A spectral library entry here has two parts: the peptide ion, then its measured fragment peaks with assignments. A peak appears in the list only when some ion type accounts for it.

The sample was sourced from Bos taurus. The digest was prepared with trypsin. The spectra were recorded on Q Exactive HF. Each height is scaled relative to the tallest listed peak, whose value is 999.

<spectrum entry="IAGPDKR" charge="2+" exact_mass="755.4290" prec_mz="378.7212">
<peak_list>
<peak moz="70.066" int="88" annotation="immonium P"/>
<peak moz="84.081" int="68" annotation="immonium K-NH3"/>
<peak moz="86.097" int="999" annotation="immonium L/I"/>
<peak moz="88.040" int="14" annotation="immonium D"/>
<peak moz="101.071" int="17" annotation="int. AG-CO"/>
<peak moz="112.087" int="14" annotation="immonium R-NH3"/>
<peak moz="127.086" int="32" annotation="int. GP-CO"/>
<peak moz="129.066" int="35" annotation="int. AG"/>
<peak moz="155.082" int="27" annotation="int. GP"/>
<peak moz="157.133" int="295" annotation="a(2)"/>
<peak moz="158.093" int="11" annotation="y(1)-NH3"/>
<peak moz="175.119" int="103" annotation="y(1)"/>
<peak moz="185.128" int="224" annotation="b(2)"/>
<peak moz="213.086" int="17" annotation="int. PD"/>
<peak moz="242.151" int="41" annotation="b(3)"/>
<peak moz="258.150" int="85" annotation="y(4)(2+)"/>
<peak moz="270.108" int="32" annotation="int. GPD"/>
<peak moz="286.661" int="366" annotation="y(5)(2+)"/>
<peak moz="303.213" int="270" annotation="y(2)"/>
<peak moz="322.179" int="337" annotation="y(6)(2+)"/>
<peak moz="418.241" int="23" annotation="y(3)"/>
<peak moz="515.291" int="47" annotation="y(4)"/>
<peak moz="555.286" int="14" annotation="y(5)-NH3"/>
<peak moz="572.314" int="314" annotation="y(5)"/>
<peak moz="643.350" int="228" annotation="y(6)"/>
</peak_list>
</spectrum>
Confidence: high, 99%

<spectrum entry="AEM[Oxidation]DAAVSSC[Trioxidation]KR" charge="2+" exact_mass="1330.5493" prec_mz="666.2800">
<peak_list>
<peak moz="173.091" int="32" annotation="a(2)"/>
<peak moz="175.119" int="999" annotation="y(1)"/>
<peak moz="201.087" int="66" annotation="b(2)"/>
<peak moz="263.069" int="85" annotation="int. M[Oxidation]D"/>
<peak moz="277.083" int="26" annotation="int. EM[Oxidation]"/>
<peak moz="303.213" int="229" annotation="y(2)"/>
<peak moz="330.114" int="32" annotation="b(3)-H2O"/>
<peak moz="334.107" int="51" annotation="int. M[Oxidation]DA"/>
<peak moz="348.120" int="62" annotation="b(3)"/>
<peak moz="405.141" int="43" annotation="int. M[Oxidation]DAA"/>
<peak moz="445.139" int="54" annotation="b(4)-H2O"/>
<peak moz="454.208" int="53" annotation="y(3)"/>
<peak moz="463.147" int="51" annotation="b(4)"/>
<peak moz="516.179" int="87" annotation="b(5)-H2O"/>
<peak moz="534.183" int="59" annotation="b(5)"/>
<peak moz="541.237" int="61" annotation="y(4)"/>
<peak moz="566.240" int="29" annotation="y(10)(2+)"/>
<peak moz="605.222" int="68" annotation="b(6)"/>
<peak moz="628.271" int="280" annotation="y(5)"/>
<peak moz="704.295" int="45" annotation="b(7)"/>
<peak moz="727.339" int="146" annotation="y(6)"/>
<peak moz="798.371" int="114" annotation="y(7)"/>
<peak moz="869.416" int="62" annotation="y(8)"/>
<peak moz="984.430" int="64" annotation="y(9)"/>
</peak_list>
</spectrum>
Confidence: fairly high, 90%

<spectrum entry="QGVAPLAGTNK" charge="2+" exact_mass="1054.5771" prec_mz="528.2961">
<peak_list>
<peak moz="84.045" int="122" annotation="immonium Q-NH3"/>
<peak moz="84.081" int="145" annotation="immonium K-NH3"/>
<peak moz="86.097" int="999" annotation="immonium L/I"/>
<peak moz="101.071" int="133" annotation="a(1)"/>
<peak moz="129.102" int="307" annotation="y(1)-H2O"/>
<peak moz="130.086" int="67" annotation="y(1)-NH3"/>
<peak moz="147.112" int="76" annotation="y(1)"/>
<peak moz="157.098" int="52" annotation="int. GV"/>
<peak moz="157.134" int="402" annotation="int. LA-CO"/>
<peak moz="168.077" int="135" annotation="b(2)-H2O"/>
<peak moz="169.097" int="45" annotation="int. AP"/>
<peak moz="185.128" int="186" annotation="int. LA"/>
<peak moz="186.087" int="214" annotation="b(2)"/>
<peak moz="244.129" int="51" annotation="y(2)-NH3"/>
<peak moz="261.155" int="65" annotation="y(2)"/>
<peak moz="267.144" int="120" annotation="b(3)-H2O"/>
<peak moz="268.129" int="396" annotation="b(3)-NH3"/>
<peak moz="285.156" int="222" annotation="b(3)"/>
<peak moz="338.182" int="185" annotation="b(4)-H2O"/>
<peak moz="339.168" int="92" annotation="b(4)-NH3"/>
<peak moz="350.702" int="404" annotation="y(7)(2+)"/>
<peak moz="419.222" int="135" annotation="y(4)"/>
<peak moz="490.261" int="294" annotation="y(5)"/>
<peak moz="519.289" int="659" annotation="parent-H2O(2+)"/>
<peak moz="603.349" int="115" annotation="y(6)"/>
<peak moz="700.395" int="724" annotation="y(7)"/>
<peak moz="771.434" int="232" annotation="y(8)"/>
</peak_list>
</spectrum>
Confidence: high, 99%

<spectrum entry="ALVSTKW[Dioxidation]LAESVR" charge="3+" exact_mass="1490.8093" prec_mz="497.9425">
<peak_list>
<peak moz="157.133" int="999" annotation="a(2)"/>
<peak moz="175.119" int="320" annotation="y(1)"/>
<peak moz="185.128" int="638" annotation="b(2)"/>
<peak moz="187.109" int="125" annotation="int. VS"/>
<peak moz="490.260" int="148" annotation="y(4)"/>
<peak moz="561.296" int="319" annotation="y(5)"/>
<peak moz="595.813" int="161" annotation="y(10)-H2O(2+)"/>
<peak moz="604.815" int="131" annotation="y(10)(2+)"/>
<peak moz="654.348" int="137" annotation="y(11)(2+)"/>
<peak moz="674.381" int="393" annotation="y(6)"/>
<peak moz="892.450" int="225" annotation="y(7)"/>
</peak_list>
</spectrum>
Confidence: fairly high, 90%